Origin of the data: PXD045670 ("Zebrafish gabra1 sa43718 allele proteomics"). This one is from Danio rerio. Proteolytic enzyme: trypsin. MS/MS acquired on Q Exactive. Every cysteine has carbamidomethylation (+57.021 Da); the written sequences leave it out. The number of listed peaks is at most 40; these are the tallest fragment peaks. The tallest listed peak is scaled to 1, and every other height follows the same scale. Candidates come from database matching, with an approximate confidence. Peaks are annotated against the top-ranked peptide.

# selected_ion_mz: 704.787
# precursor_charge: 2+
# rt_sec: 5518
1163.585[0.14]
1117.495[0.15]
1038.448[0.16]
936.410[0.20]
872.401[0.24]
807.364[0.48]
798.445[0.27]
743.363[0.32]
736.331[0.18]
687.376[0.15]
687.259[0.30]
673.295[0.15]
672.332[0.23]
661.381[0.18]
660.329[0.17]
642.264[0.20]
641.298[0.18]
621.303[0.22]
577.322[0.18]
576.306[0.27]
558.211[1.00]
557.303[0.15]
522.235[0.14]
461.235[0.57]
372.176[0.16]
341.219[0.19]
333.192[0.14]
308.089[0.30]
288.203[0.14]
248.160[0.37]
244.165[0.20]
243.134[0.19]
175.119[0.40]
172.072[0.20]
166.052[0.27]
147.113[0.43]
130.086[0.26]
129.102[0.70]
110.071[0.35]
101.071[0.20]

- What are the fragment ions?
  y1+ +R 175.119 | y4+ +M(+15.99)EA 522.235 | y5+ +V 621.303 | y6+ +D 736.331 | y7+ +A 807.364 | y8+ +E 936.410 | b2+ +GN 172.072 | y5-CH4SO+ 557.303 | y6-CH4SO+ 672.332

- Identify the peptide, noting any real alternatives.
  GNGDEEADVM(+15.99)EAR, 0.99

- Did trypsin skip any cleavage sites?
  No, none.

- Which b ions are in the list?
  b2.

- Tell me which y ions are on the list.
  y1, y4, y5, y6, y7 and y8.

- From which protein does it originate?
  Matrin 3-like 1.2 isoform X1 (matr3l1.2, A0AC58H6E7), residues 580 to 592.